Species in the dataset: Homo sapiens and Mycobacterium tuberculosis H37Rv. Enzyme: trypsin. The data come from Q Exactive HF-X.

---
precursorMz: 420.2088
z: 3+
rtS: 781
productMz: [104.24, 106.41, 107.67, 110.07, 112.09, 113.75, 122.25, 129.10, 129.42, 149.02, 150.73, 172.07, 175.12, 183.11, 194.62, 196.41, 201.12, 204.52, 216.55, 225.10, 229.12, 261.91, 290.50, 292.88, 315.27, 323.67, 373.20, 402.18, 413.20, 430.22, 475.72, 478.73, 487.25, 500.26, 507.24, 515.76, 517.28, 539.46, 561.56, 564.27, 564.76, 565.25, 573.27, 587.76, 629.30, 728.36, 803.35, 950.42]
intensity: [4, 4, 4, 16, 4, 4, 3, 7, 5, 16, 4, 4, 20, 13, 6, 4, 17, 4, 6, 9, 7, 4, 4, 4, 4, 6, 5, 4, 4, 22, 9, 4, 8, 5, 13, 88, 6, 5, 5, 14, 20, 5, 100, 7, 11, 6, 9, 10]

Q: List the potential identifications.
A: LDGNNVEEGRR
Probability: 0.99

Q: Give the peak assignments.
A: 573.27 (y10^2+), 515.76 (y9^2+), 430.22 (y7^2+), 564.76 (y10-NH3^2+), 175.12 (y1), 201.12 (a2), 564.27 (y10-H2O^2+), 507.24 (y9-NH3^2+), 629.30 (y5-NH3), 487.25 (y8^2+), 229.12 (b2), 323.67 (y5^2+), 728.36 (y6-NH3), 517.28 (y4), 194.62 (y3^2+), 373.20 (y6^2+), 500.26 (y4-NH3), 172.07 (int GN), 478.73 (y8-NH3^2+), 112.09 (R-NH3 immonium)

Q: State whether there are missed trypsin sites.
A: Yes; the enzyme missed 1, after R10.